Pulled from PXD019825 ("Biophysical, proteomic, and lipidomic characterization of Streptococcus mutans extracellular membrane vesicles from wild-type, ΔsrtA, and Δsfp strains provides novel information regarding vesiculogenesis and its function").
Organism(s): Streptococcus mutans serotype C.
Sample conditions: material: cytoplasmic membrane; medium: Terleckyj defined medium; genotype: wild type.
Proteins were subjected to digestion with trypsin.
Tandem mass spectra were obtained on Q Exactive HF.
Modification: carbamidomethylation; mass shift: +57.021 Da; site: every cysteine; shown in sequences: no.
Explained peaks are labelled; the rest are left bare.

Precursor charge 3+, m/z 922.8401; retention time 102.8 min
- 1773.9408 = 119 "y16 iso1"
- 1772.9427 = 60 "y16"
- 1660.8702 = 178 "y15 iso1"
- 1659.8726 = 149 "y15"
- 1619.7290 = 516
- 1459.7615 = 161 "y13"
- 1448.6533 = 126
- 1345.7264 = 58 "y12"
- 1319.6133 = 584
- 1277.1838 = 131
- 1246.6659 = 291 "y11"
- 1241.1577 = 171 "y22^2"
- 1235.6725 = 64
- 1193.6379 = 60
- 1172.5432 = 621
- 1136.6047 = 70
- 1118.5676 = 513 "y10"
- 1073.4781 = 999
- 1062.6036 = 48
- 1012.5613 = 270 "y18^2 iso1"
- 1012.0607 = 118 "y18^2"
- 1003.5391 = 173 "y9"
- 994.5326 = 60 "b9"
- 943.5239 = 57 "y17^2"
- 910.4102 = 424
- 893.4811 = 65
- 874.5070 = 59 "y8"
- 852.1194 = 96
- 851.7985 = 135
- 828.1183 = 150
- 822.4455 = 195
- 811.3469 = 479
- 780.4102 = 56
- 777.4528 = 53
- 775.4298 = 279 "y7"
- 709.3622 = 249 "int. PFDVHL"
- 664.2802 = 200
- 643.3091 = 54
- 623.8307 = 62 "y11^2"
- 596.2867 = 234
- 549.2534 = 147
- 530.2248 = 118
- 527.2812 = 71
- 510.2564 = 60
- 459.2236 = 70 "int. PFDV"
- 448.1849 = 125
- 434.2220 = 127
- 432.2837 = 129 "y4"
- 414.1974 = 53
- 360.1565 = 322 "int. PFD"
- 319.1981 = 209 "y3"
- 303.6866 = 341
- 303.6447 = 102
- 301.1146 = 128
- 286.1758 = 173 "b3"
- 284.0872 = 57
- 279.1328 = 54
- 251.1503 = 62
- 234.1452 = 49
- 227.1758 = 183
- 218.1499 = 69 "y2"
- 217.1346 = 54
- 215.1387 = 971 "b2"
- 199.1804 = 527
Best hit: TLAPFDVHLITVNVKDEVSQQLTAK (secure, 99%)
Mods: none
Elemental formula: C124H204N32O39
Monoisotopic mass: 2765.4963 Da
Error: +0.8 ppm
Bond coverage: 16 of 24
Protein: Proline--tRNA ligase (proS, Q8DSJ9)
Organism: Streptococcus mutans
Observed mass: 2765.498 Da
Apparently also in the isolation window: IIGNEFVYVFDDEASK/2 at m/z 923.45, with b2 227.1758, y2 234.1452, y4 434.2220, b5 527.2812, y5 549.2534, y6 664.2802, y7 811.3469, y8 910.4102, y9 1073.4781, y10 1172.5432, y11 1319.6133, y12 1448.6533, y14 1619.7290